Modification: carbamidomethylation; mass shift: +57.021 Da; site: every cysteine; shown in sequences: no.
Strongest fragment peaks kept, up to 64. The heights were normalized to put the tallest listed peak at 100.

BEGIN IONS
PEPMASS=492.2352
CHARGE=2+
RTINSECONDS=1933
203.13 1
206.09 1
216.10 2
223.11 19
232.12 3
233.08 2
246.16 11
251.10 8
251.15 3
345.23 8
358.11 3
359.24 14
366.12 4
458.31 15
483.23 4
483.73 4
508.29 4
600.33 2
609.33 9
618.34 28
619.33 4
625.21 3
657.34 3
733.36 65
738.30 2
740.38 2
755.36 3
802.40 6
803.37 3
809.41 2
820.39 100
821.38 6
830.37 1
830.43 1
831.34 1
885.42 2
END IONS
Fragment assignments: 223.11 a2+, 246.16 y2+, 251.10 b2+, 359.24 y3+, 366.12 b3+, 458.31 y4+, 483.23 prec-H2O++, 483.73 prec-NH3++, 618.34 y5+, 733.36 y6+, 802.40 y7-H2O+, 803.37 y7-NH3+, 820.39 y7+
Ranked matches:
* YSDCVLAR, 99%
Chemical formula: C41H66N12O14S; Residues whose order the peaks leave open: A7-R8

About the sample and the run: The material is from Oncorhynchus mykiss. Recorded for this sample: material: posterior intestinal mucosa; treatment: Yersinia ruckeri biotype 2 (A7959-11) bath exposure; time: 3 days post exposure; extract: FASP tryptic digest. The digest was prepared with trypsin. MS used: TripleTOF 5600.